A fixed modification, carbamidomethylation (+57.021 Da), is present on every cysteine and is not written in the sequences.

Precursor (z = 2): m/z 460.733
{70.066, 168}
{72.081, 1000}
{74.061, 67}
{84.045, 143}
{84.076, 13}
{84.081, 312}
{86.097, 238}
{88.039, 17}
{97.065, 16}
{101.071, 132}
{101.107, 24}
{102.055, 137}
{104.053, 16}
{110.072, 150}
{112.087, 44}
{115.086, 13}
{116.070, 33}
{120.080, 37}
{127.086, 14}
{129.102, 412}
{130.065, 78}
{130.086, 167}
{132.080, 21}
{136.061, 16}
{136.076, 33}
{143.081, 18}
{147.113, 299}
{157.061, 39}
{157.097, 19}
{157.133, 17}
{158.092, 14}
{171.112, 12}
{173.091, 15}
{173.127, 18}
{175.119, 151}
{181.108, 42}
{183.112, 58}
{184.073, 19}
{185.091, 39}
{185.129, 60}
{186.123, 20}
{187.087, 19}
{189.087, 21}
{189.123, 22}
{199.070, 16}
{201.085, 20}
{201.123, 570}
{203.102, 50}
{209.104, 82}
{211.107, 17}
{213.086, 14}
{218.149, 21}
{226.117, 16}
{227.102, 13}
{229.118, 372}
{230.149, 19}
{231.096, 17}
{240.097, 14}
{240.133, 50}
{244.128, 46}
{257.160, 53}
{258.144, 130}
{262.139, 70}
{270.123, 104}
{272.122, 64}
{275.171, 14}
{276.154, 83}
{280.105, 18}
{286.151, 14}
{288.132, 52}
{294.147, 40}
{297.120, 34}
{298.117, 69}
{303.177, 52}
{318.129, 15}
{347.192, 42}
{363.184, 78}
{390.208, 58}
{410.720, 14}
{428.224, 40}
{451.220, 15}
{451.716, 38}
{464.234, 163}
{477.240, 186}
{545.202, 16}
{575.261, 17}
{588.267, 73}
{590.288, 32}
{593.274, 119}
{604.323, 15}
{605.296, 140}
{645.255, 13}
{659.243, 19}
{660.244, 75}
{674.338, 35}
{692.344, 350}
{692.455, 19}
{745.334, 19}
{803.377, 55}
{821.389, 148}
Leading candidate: VEVETTDK - 99%
Modifications: none; Elemental formula: C38H65N9O17; Bond coverage: 7 of 7; Neutral mass: 919.451 Da; Order not fixed by the main ion series: none
Peak assignments: 72.081 is imm V; 74.061 is imm T; 84.045 is imm E-H2O; 84.081 is imm K-NH3; 88.039 is imm D; 101.107 is imm K; 102.055 is imm E; 129.102 is y1-H2O; 130.086 is y1-NH3; 147.113 is y1; 185.091 is int TT-H2O; 201.123 is a2; 203.102 is int TT; 211.107 is b2-H2O; 213.086 is int ET-H2O; 229.118 is b2; 231.096 is int ET; 244.128 is y2-H2O; 262.139 is y2; 318.129 is int TTD; 363.184 is y3; 464.234 is y4; 575.261 is y5-H2O; 593.274 is y5; 674.338 is y6-H2O; 692.344 is y6; 803.377 is y7-H2O; 821.389 is y7

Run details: Organisms in this study: Macaca mulatta and Rattus norvegicus. Conditions of this sample: material: dorsolateral prefrontal cortex; time: 15.5 years of age; age group: young; extract: heat-stable fraction, total lysate (unenriched). Peptides were generated by digestion with trypsin. The measurements were made on Q Exactive.